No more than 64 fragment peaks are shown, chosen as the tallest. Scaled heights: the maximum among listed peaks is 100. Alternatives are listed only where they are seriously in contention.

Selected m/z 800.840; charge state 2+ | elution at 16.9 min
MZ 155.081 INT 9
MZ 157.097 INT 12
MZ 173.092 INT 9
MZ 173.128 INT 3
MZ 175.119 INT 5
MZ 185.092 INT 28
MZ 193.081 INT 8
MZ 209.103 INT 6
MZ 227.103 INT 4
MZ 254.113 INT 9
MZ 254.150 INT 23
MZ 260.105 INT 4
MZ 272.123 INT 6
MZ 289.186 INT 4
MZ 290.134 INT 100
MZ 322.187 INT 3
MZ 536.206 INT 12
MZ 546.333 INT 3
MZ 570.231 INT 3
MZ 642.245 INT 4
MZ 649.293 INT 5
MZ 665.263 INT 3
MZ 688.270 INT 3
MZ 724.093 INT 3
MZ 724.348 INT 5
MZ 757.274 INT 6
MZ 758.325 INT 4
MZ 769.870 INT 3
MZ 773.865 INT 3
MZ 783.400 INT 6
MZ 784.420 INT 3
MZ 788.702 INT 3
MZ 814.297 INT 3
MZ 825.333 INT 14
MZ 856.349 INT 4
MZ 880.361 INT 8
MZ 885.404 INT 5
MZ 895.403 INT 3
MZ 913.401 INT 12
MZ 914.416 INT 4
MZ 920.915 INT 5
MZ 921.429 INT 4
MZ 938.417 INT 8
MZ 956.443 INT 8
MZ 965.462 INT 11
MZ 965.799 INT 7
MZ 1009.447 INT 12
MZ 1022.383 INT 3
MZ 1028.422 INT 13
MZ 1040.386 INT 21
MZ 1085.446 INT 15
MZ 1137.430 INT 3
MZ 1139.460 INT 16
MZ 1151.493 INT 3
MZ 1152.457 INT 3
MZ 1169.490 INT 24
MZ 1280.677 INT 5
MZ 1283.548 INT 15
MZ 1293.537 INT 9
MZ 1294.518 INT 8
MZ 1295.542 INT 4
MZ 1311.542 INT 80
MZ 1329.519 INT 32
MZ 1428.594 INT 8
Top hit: ATVC(cam)C(cam)ALHDGPEPSS (near certain)
Modified residues: carbamidomethylation on C4 and carbamidomethylation on C5 | Matched intensity: 69% | Backbone bonds with an ion: 11 of 14 | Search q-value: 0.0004 | Observed mass: 1599.665 Da | Order not shown by the fragments: A1-T2, P11-E12
Assignments: 155.081 is b2-18, 157.097 is int. PS-28, 173.092 is b2, 185.092 is int. PS, 193.081 is y2, 227.103 is int. PE, 254.150 is b3-18, 260.105 is int. VC(cam), 272.123 is y3-18, 290.134 is y3, 322.187 is int. ALH, 665.263 is y12(2+), 688.270 is y7, 758.325 is b7-18, 825.333 is y8, 885.404 is a8, 913.401 is b8, 938.417 is y9, 1009.447 is y10, 1028.422 is b9, 1085.446 is b10, 1169.490 is y11, 1283.548 is a12, 1293.537 is b12-18, 1311.542 is b12, 1329.519 is y12, 1428.594 is y13

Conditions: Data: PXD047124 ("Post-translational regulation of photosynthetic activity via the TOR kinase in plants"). Source organism: Nicotiana benthamiana. Sample conditions: material: leaf; treatment: AZD-8055 (TOR inhibitor); dose: 10 µM. Enzyme: trypsin. Spectra were recorded on Q Exactive using HCD fragmentation.